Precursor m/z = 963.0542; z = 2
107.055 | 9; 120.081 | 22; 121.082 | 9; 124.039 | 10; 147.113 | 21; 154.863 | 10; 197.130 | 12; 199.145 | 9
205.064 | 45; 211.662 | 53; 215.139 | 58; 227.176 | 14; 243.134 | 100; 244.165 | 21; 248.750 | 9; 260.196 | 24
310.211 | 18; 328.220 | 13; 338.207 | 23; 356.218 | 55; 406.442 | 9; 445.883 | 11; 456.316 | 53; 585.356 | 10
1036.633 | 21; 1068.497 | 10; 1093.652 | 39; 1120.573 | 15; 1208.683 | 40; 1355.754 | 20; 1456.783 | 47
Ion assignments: 120.081 is imm(F), 147.113 is y1, 197.130 is internal PV, 215.139 is a2, 227.176 is internal LL, 243.134 is b2, 260.196 is y2, 310.211 is internal PVL, 328.220 is a3, 338.207 is b3-H2O, 356.218 is b3, 456.316 is y4, 585.356 is y5, 1036.633 is y9, 1093.652 is y10, 1208.683 is y11, 1355.754 is y12, 1456.783 is y13
Sequences that fit:
1. ELLLTFDGPIQIEPVLK (prob. 99%)
Modified residues: none; Molecular formula: C91H149N19O26; Monoisotopic mass: 1924.0921 Da; Precursor mass error: +0.9 ppm; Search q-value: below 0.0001; From protein: Isochorismate synthase MenF (menF, P23973); Position in protein: 232-248; Organism: Bacillus subtilis; Order taken from the database: E1-L2, P9-I12, P14-V15

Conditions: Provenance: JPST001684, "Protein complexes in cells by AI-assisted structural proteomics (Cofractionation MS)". Material from Bacillus subtilis subsp. subtilis str. 168 was analysed. Experimental condition: strain: 168. Digestion was done with trypsin. Mass spectrometer used: Q Exactive.